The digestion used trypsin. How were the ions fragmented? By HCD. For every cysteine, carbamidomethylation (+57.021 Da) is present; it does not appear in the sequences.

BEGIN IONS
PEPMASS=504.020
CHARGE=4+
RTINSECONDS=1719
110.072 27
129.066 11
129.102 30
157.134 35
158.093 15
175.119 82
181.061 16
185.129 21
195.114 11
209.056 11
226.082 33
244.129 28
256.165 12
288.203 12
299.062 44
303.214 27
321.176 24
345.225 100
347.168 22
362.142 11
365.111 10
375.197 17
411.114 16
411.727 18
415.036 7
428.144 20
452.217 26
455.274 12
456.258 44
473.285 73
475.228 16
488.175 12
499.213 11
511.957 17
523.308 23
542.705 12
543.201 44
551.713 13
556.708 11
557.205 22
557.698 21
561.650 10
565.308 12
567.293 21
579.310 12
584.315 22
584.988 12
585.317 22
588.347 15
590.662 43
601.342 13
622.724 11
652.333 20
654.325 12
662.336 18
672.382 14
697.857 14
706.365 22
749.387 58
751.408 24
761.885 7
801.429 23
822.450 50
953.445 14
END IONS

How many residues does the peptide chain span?
Length: 17 residues.

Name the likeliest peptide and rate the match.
{"ENSDLQRQKLEAQQGLR": "secure, 99%"}

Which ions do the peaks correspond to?
175.12: y1+, 288.20: y2+, 345.23: y3+, 473.29: y4+, 601.34: y5+, 672.38: y6+, 801.43: y7+, 523.31: y13+++, 561.65: y14+++, 590.66: y15+++, 158.09: y1-NH3+, 455.27: y4-H2O+, 456.26: y4-NH3+, 584.32: y5-NH3+, 226.08: b2-H2O+, 428.14: b4-H2O+, 953.45: b8-H2O+, 662.34: b11-H2O++, 697.86: b12-H2O++, 761.89: b13-H2O++

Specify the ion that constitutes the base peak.
The ion at m/z 345.225 is y3+, corresponding to the last 3 residues (GLR), charge 1+.

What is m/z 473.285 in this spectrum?
The signal at m/z 473.285 is annotated y4+: the last 4 residues (QGLR), charge 1+.

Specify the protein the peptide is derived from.
Plasmalemma vesicle-associated protein (PLVAP, Q9BX97), residues 300 to 316.

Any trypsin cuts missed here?
Cleavage did not occur after R7 and K9; the total is 2.